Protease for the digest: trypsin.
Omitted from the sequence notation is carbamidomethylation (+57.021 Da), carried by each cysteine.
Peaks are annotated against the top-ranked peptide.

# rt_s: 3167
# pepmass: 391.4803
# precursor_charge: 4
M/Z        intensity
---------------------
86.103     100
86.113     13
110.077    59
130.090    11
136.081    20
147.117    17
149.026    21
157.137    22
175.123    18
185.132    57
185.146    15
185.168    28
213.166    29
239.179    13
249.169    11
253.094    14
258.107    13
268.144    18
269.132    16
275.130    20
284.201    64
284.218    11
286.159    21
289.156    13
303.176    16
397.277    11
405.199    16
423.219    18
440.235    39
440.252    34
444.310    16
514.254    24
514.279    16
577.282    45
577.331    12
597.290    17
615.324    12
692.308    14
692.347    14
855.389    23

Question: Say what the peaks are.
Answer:
157.137,a2
175.123,y1
185.132,b2
284.201,b3
286.159,y2-NH3
289.156,y4++
303.176,y2
397.277,b4
423.219,y3-NH3
440.235,y3
577.282,y4
692.308,y5
855.389,y6

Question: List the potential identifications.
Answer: {"IAVLVVIYDHHQR": "99%"}